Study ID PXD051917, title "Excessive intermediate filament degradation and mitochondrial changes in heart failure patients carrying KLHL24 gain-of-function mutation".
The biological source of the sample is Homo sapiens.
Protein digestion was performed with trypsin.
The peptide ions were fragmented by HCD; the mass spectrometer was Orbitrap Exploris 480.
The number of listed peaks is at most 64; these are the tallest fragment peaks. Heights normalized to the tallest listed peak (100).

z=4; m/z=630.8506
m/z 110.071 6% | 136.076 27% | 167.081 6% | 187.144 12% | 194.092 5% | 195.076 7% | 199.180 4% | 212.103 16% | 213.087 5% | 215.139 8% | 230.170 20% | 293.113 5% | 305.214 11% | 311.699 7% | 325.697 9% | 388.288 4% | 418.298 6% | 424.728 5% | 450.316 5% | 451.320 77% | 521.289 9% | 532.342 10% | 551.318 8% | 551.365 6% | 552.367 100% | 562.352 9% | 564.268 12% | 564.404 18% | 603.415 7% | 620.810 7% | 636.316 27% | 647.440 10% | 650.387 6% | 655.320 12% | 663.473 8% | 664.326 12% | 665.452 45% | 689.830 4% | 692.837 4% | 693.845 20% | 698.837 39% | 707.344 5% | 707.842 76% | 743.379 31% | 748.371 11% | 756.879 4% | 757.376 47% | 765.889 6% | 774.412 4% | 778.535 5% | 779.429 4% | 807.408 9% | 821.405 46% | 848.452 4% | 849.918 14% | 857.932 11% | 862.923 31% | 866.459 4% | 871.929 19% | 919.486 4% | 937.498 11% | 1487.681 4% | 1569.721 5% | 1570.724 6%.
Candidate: (tmtpro)-TDDYGRDLSSVQTLLTK(tmtpro)
Confidence: 99%
Modified residues: a TMTpro tag on the N-terminus and a TMTpro tag on K17; Chemical formula: C97[13C]14H184N24[15N]4O37; Matched intensity: 66%; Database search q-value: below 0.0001; Source protein: Spectrin alpha chain, non-erythrocytic 1 (SPTAN1, Q13813); Position in protein: 2001-2017; Observed mass: 2519.373 Da
Peak annotations: 552.367: y2+; 451.320: y1+; 707.842: b10++; 757.376: b11++; 821.405: b12++; 665.452: y3+; 698.837: b10-H2O++; 862.923: b13-H2O++; 636.316: b3+; 136.076: Y immonium; 871.929: b13++; 187.144: int. TL-CO; 664.326: b9++; 564.268: b7++; 655.320: b9-H2O++; 305.214: intact tag; 748.371: b11-H2O++; 647.440: y3-H2O+; 521.289: b2+; 215.139: int. TL; 620.810: b8++; 778.535: y4+
Probably co-isolated: (tmtpro)-M(ox)VVESAYEVIK(tmtpro), 3+, precursor 631.36. Ions: 551.318: b2+; 564.404: y2+; 650.387: b3+; 663.473: y3+; 779.429: b4+; 866.459: b5+; 937.498: b6+